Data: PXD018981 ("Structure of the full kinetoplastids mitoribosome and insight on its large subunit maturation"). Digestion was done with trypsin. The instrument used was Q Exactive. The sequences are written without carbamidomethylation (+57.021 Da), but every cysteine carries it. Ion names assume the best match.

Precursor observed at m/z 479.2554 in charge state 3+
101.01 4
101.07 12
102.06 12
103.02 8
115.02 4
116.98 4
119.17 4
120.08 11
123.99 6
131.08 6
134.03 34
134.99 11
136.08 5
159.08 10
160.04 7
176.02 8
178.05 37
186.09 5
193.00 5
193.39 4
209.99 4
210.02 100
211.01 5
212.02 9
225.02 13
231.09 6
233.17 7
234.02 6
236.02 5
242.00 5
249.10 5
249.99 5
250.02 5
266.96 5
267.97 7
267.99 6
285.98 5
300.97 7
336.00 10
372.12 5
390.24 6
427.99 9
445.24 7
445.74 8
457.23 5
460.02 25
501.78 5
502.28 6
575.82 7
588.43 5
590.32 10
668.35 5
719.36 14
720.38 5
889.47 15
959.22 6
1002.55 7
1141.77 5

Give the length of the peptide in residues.
Residues: 13.

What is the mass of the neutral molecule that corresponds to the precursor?
Take the m/z, subtract 1.00728, multiply what remains by 3, and you get 1434.744 Da.

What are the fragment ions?
390.24 (y_3), 590.32 (y_5), 719.36 (y_6), 889.47 (y_8), 445.24 (y_8++), 1002.55 (y_9), 501.78 (y_9++), 159.08 (b_2), 131.08 (a_2), 101.07 (imm. Q), 102.06 (imm. E), 120.08 (imm. F), 502.28 (y_9++ isotope)

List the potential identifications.
TGQFLGLEAESRK
Estimated confidence: secure, 99%